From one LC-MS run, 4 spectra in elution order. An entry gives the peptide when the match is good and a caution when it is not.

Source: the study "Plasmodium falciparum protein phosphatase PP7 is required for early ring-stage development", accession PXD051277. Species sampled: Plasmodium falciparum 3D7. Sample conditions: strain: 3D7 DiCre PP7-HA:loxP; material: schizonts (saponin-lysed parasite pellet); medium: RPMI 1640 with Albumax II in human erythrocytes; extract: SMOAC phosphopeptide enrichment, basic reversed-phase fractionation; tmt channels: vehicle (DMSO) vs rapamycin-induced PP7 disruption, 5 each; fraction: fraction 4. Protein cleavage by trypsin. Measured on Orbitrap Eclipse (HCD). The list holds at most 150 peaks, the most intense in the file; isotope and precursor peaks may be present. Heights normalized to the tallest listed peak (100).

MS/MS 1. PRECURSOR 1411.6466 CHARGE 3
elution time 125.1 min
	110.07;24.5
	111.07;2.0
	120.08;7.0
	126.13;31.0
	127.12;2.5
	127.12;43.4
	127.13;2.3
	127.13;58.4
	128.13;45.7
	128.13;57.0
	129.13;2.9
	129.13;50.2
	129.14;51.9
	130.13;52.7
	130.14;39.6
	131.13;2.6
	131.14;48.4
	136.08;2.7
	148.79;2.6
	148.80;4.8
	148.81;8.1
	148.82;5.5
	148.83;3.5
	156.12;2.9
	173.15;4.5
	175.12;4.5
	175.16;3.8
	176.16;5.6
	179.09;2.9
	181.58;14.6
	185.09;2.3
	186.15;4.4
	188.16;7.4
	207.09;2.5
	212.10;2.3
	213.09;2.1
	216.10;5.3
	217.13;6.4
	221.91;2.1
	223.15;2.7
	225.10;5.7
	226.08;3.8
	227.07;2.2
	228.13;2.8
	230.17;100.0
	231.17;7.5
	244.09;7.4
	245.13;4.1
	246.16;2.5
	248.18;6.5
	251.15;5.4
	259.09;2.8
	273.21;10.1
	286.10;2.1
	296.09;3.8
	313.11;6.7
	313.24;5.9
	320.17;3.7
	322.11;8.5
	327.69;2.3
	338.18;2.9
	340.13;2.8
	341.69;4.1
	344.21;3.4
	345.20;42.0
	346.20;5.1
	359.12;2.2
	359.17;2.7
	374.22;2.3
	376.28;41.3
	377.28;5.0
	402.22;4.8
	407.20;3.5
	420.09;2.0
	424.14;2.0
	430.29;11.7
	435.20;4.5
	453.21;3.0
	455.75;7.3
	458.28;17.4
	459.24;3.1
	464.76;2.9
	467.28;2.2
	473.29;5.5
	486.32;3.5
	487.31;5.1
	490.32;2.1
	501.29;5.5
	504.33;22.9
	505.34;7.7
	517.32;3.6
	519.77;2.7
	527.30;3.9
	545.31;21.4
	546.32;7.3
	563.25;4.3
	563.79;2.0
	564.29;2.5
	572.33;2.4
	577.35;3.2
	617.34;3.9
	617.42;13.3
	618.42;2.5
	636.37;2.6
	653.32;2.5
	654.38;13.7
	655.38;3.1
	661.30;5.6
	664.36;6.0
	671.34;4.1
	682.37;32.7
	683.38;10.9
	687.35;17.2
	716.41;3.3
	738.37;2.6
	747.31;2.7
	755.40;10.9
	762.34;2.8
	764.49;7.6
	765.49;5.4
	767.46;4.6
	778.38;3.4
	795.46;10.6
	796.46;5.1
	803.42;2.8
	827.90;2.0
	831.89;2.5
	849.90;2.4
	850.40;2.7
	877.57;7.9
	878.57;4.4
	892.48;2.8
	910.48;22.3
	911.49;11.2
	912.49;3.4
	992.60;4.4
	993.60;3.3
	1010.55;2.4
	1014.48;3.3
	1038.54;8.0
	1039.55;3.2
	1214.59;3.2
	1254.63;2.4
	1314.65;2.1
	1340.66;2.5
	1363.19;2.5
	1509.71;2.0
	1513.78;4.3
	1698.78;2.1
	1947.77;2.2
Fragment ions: 376.28 [y1], 504.33 [y2], 617.42 [y3], 764.49 [y4], 877.57 [y5], 992.60 [y6], 345.20 [b1], 458.28 [b2], 545.31 [b3], 682.37 [b4], 341.69 [b4(2+)], 795.46 [b5], 910.48 [b6], 455.75 [b6(2+)], 1038.54 [b7], 519.77 [b7(2+)], 1340.66 [b10], 486.32 [y2-H2O], 487.31 [y2-NH3], 527.30 [b3-H2O], 664.36 [b4-H2O], 892.48 [b6-H2O], 430.29 [a2], 517.32 [a3], 654.38 [a4], 767.46 [a5], 1010.55 [a7], 207.09 [int(SH-H2O)], 212.10 [int(NP)], 216.10 [int(QS)], 217.13 [int(PF-CO)], 223.15 [int(HI-CO)], 225.10 [int(SH)], 244.09 [int(DQ)], 245.13 [int(PF)], 251.15 [int(HI)], 320.17 [int(ISH-H2O)], 338.18 [int(ISH)], 359.12 [int(DQD)], 359.17 [int(NPF)], 420.09 [int(HS[Phospho]D)], 453.21 [int(SHID)], 110.07 [Imm-H], 120.08 [Imm-F], 230.17 [tag ion], 126.13 [reporter ion], 127.12 [reporter ion], 127.12 [reporter ion], 127.13 [reporter ion], 127.13 [reporter ion], 128.13 [reporter ion], 128.13 [reporter ion], 129.13 [reporter ion], 129.13 [reporter ion], 129.14 [reporter ion], 130.13 [reporter ion], 130.14 [reporter ion], 131.13 [reporter ion], 131.14 [reporter ion], 111.07 [Imm-H iso1], 231.17 [tag ion iso1], 346.20 [b1 iso1], 377.28 [y1 iso1], 505.34 [y2 iso1], 546.32 [b3 iso1], 618.42 [y3 iso1], 655.38 [a4 iso1], 683.38 [b4 iso1], 765.49 [y4 iso1], 796.46 [b5 iso1], 878.57 [y5 iso1], 911.49 [b6 iso1], 912.49 [b6 iso2], 993.60 [y6 iso1], 1039.55 [b7 iso1]
Likeliest peptide: [TMT6plex]-DISHIDQSQSNENPFIHS[Phospho]DIQS[Phospho]DQDDLFIQK[TMT6plex] as its M+1 isotope [outside chance]; else [TMT6plex]-DISHIDQS[Phospho]QSNENPFIHS[Phospho]DIQSDQDDLFIQK[TMT6plex] as its M+1 isotope [outside chance]; else [TMT6plex]-DISHIDQS[Phospho]QSNENPFIHSDIQS[Phospho]DQDDLFIQK[TMT6plex] as its M+1 isotope [outside chance]; else [TMT6plex]-DISHIDQS[Phospho]QS[Phospho]NENPFIHSDIQSDQDDLFIQK[TMT6plex] as its M+1 isotope [outside chance]
The peaks do not settle the modification site.

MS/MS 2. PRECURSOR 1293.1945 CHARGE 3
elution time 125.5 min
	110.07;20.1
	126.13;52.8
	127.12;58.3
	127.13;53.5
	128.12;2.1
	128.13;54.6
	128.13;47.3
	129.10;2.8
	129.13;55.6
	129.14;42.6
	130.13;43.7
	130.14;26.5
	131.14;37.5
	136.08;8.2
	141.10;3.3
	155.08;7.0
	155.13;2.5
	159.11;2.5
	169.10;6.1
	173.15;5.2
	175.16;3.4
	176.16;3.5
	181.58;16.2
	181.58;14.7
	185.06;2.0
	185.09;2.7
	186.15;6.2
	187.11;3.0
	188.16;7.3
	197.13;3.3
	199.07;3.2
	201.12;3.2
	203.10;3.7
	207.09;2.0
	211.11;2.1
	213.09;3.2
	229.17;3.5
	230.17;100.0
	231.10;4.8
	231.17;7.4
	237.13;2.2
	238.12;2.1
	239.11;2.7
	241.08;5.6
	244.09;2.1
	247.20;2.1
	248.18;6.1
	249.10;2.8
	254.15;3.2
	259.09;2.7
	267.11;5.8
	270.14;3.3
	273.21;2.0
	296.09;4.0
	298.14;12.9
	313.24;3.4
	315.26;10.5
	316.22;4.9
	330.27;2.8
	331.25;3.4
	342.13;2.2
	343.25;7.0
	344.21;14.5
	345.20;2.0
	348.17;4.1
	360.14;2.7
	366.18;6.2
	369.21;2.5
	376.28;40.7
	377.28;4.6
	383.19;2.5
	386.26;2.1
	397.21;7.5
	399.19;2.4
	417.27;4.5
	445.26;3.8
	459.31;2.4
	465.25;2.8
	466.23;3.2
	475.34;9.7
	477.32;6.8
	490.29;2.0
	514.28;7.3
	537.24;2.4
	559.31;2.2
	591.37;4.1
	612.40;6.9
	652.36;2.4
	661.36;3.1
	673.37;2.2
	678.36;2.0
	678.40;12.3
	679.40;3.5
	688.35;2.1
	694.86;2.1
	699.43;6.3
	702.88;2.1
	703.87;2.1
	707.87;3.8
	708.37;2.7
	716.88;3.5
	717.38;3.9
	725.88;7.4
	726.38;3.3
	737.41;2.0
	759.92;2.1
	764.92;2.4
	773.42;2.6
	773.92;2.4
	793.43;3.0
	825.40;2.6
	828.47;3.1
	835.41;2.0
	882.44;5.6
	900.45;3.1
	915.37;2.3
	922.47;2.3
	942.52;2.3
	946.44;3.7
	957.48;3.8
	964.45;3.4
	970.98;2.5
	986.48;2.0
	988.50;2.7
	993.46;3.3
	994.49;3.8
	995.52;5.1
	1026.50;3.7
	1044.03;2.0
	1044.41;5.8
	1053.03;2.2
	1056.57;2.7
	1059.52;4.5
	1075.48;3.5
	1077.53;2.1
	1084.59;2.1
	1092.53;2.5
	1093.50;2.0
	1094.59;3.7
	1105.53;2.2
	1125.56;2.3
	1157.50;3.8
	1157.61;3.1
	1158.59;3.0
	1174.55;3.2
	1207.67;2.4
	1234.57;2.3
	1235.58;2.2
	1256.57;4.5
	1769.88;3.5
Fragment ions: 376.28 [y1], 477.32 [y2], 591.37 [y3], 678.40 [y4], 793.43 [y5], 922.47 [y6], 344.21 [b1], 445.26 [b2], 459.31 [y2-H2O], 1105.53 [y8-H3PO4], 1234.57 [y9-H3PO4], 514.28 [b3-H3PO4], 725.88 [b9-H3PO4(2+)], 316.22 [a1], 417.27 [a2], 136.08 [Imm-Y], 230.17 [tag ion], 126.13 [reporter ion], 127.12 [reporter ion], 127.13 [reporter ion], 128.12 [reporter ion], 128.13 [reporter ion], 128.13 [reporter ion], 129.13 [reporter ion], 129.14 [reporter ion], 130.13 [reporter ion], 130.14 [reporter ion], 131.14 [reporter ion], 231.17 [tag ion iso1], 377.28 [y1 iso1], 679.40 [y4 iso1], 726.38 [b9-H3PO4(2+) iso1], 1235.58 [y9-H3PO4 iso1]
Likeliest peptide: [TMT6plex]-NTS[Phospho]YEK[TMT6plex]ASEIVES[Phospho]DMY[Phospho]ES[Phospho]NEDSNTK[TMT6plex] [uncertain]; else [TMT6plex]-NTSYEK[TMT6plex]AS[Phospho]EIVES[Phospho]DMY[Phospho]ES[Phospho]NEDSNTK[TMT6plex] [outside chance]
The peaks do not settle the modification site.

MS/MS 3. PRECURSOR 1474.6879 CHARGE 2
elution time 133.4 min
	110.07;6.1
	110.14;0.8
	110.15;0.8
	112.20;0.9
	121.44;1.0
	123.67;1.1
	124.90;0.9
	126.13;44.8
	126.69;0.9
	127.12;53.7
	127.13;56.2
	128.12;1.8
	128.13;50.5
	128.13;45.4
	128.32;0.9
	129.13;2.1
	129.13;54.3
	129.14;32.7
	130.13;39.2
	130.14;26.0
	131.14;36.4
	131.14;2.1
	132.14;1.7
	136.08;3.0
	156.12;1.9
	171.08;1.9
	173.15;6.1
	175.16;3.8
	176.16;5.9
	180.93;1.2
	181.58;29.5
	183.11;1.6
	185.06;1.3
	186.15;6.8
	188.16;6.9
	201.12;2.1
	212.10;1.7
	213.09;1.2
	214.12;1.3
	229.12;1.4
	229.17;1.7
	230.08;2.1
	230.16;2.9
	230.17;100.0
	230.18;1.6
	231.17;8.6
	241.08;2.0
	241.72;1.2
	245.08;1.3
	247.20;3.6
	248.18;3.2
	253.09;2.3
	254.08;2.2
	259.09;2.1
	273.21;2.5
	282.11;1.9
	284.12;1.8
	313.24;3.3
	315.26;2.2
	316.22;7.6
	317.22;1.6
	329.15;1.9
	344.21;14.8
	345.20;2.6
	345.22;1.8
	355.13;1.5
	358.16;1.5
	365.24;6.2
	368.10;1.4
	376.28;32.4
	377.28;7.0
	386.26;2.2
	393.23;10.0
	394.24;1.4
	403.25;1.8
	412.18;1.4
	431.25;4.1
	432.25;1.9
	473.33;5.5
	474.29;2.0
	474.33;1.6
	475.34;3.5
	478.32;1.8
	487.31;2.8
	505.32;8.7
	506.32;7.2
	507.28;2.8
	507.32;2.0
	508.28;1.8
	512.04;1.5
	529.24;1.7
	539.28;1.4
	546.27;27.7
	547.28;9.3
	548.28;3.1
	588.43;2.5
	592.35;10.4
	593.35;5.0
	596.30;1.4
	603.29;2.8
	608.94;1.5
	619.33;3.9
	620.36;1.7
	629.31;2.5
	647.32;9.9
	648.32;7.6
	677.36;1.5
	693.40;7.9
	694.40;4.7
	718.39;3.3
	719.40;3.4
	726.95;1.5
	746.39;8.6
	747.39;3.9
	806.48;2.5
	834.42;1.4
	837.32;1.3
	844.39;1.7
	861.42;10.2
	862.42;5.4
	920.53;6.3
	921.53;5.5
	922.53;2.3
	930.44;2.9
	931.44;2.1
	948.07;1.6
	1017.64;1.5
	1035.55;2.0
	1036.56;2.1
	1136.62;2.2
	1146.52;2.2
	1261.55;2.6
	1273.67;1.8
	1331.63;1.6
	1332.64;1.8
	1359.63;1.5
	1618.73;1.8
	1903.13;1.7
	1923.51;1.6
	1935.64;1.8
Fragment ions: 376.28 [y1], 505.32 [y2], 592.35 [y3], 693.40 [y4], 806.48 [y5], 920.53 [y6], 1035.55 [y7], 746.39 [y11(2+)], 344.21 [b1], 431.25 [b2], 546.27 [b3], 487.31 [y2-H2O], 529.24 [b3-NH3], 629.31 [b4-H3PO4], 930.44 [b7-H3PO4], 1146.52 [b9-H3PO4], 1359.63 [b11-H3PO4], 316.22 [a1], 403.25 [a2], 329.15 [int(VDN)], 358.16 [int(VEE)], 230.17 [tag ion], 126.13 [reporter ion], 127.12 [reporter ion], 127.13 [reporter ion], 128.12 [reporter ion], 128.13 [reporter ion], 128.13 [reporter ion], 129.13 [reporter ion], 129.13 [reporter ion], 129.14 [reporter ion], 130.13 [reporter ion], 130.14 [reporter ion], 131.14 [reporter ion], 131.14 [reporter ion], 132.14 [reporter ion iso1], 231.17 [tag ion iso1], 317.22 [a1 iso1], 345.22 [b1 iso1], 377.28 [y1 iso1], 432.25 [b2 iso1], 547.28 [b3 iso1], 548.28 [b3 iso2], 593.35 [y3 iso1], 694.40 [y4 iso1], 921.53 [y6 iso1], 922.53 [y6 iso2], 931.44 [b7-H3PO4 iso1], 1036.56 [y7 iso1]
Likeliest peptide: [TMT6plex]-NSN[Deamidated]T[Phospho]VDSSENVEEVVDNLTSEK[TMT6plex] [probable]
Mods: a TMT 6/10/11-plex tag on the N-terminus, deamidation on N3, phosphorylation on T4 and a TMT 6/10/11-plex tag on K22; Molecular formula: C112[13C]8H197N28[15N]2O53P; Bonds covered: 11 of 21

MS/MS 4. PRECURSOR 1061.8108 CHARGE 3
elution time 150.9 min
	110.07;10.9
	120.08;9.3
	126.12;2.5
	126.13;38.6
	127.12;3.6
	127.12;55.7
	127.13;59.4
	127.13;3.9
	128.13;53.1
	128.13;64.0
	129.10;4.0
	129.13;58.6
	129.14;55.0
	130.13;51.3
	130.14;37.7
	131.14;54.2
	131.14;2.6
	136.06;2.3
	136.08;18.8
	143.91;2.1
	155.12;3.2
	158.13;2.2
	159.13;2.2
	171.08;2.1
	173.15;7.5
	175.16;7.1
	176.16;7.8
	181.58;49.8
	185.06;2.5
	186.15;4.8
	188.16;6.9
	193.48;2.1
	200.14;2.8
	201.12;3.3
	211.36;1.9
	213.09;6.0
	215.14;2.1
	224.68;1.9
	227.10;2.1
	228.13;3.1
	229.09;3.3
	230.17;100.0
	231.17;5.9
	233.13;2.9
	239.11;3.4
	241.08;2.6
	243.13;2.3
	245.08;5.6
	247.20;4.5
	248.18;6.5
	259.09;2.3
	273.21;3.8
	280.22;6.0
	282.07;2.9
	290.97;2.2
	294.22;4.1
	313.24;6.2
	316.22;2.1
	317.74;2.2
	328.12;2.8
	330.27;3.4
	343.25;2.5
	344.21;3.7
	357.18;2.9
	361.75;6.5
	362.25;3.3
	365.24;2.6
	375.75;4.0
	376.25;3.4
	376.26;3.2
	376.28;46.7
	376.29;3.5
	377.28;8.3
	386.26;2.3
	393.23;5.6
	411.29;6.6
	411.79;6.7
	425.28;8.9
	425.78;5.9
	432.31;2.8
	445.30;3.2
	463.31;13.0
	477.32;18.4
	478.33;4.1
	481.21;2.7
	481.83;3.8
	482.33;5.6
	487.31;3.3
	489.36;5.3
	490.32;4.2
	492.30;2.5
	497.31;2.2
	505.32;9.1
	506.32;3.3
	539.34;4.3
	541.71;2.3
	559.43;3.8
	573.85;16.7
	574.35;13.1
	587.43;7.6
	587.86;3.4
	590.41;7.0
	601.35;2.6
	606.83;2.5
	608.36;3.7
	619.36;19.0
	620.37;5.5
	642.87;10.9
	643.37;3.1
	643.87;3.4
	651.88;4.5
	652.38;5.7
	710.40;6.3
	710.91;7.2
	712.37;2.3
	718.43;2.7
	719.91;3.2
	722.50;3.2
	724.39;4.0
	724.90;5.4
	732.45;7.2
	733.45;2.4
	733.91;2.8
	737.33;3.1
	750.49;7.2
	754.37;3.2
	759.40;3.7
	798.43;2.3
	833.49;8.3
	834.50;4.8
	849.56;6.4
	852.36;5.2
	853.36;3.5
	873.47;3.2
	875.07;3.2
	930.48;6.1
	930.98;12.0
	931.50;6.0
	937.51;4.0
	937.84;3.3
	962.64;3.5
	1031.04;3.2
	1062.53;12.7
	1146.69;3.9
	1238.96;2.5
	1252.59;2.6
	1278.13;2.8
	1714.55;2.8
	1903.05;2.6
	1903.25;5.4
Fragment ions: 376.28 [y1], 505.32 [y2], 619.36 [y3], 732.45 [y4], 833.49 [y5], 587.43 [b1], 294.22 [b1(2+)], 750.49 [b2], 375.75 [b2(2+)], 849.56 [b3], 425.28 [b3(2+)], 962.64 [b4], 481.83 [b4(2+)], 487.31 [y2-H2O], 601.35 [y3-H2O], 1146.69 [b6-H3PO4], 573.85 [b6-H3PO4(2+)], 559.43 [a1], 722.50 [a2], 357.18 [int(LNE)], 136.08 [Imm-Y], 230.17 [tag ion], 126.12 [reporter ion], 126.13 [reporter ion], 127.12 [reporter ion], 127.12 [reporter ion], 127.13 [reporter ion], 127.13 [reporter ion], 128.13 [reporter ion], 128.13 [reporter ion], 129.13 [reporter ion], 129.14 [reporter ion], 130.13 [reporter ion], 130.14 [reporter ion], 131.14 [reporter ion], 131.14 [reporter ion], 231.17 [tag ion iso1], 376.25 [b2(2+) iso1], 377.28 [y1 iso1], 425.78 [b3(2+) iso1], 506.32 [y2 iso1], 574.35 [b6-H3PO4(2+) iso1], 620.37 [y3 iso1], 733.45 [y4 iso1], 834.50 [y5 iso1]
Likeliest peptide: [TMT6plex]-K[TMT6plex]YVLS[Phospho]DS[Phospho]SY[Phospho]IS[Phospho]DDVTLNEK[TMT6plex] [outside chance]; else [TMT6plex]-K[TMT6plex]YVLS[Phospho]DSS[Phospho]Y[Phospho]IS[Phospho]DDVTLNEK[TMT6plex] [outside chance]; else [TMT6plex]-K[TMT6plex]YVLS[Phospho]DS[Phospho]S[Phospho]YIS[Phospho]DDVTLNEK[TMT6plex] [outside chance]; else [TMT6plex]-K[TMT6plex]YVLS[Phospho]DS[Phospho]S[Phospho]Y[Phospho]ISDDVTLNEK[TMT6plex] [outside chance]
The peaks do not settle the modification site.